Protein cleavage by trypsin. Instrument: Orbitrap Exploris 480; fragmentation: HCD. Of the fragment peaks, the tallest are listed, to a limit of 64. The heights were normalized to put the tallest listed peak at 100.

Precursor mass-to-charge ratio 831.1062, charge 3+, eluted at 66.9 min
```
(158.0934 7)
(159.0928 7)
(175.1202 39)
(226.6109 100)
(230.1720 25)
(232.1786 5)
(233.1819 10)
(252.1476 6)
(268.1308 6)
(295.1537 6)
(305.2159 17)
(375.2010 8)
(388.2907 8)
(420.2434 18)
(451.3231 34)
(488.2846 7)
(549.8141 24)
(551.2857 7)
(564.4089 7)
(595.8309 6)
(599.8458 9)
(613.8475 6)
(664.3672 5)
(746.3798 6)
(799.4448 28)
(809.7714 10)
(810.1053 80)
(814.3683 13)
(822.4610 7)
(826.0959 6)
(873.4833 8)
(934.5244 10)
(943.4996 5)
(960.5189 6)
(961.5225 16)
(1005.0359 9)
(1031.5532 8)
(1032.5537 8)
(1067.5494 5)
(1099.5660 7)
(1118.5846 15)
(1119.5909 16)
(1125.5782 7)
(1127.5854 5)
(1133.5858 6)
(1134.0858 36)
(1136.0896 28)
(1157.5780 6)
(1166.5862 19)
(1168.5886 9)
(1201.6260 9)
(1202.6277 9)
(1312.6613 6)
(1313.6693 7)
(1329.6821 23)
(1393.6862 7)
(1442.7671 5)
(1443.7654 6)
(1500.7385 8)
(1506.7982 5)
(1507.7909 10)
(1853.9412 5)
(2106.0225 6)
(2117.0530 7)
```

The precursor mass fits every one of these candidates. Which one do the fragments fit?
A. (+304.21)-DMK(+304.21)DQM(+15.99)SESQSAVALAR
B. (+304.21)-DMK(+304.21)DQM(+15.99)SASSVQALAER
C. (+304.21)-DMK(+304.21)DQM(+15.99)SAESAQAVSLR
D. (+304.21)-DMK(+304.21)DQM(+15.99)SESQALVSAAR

Select B ((+304.21)-DMK(+304.21)DQM(+15.99)SASSVQALAER). Number of matched b and y ions: 8 for A, 12 for B, 10 for C and 9 for D.

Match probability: 99%
Identified fragments:
- y1, 175.1202
- b4++, 549.8141
- y13-CH4SO, 1329.6821
- b1, 420.2434
- intact tag, 305.2159
- y11 iso1, 1119.5909
- y11, 1118.5846
- prec-CH4SO+++, 809.7714
- y12-CH4SO iso1, 1202.6277
- y12-CH4SO, 1201.6260
- y3, 375.2010
- y10 iso1, 1032.5537
- y10, 1031.5532
- y8, 873.4833
- y13, 1393.6862
- b2, 551.2857
- y4, 488.2846
- y1-NH3, 158.0934
- y9, 960.5189
- b5++, 613.8475
- y9-NH3, 943.4996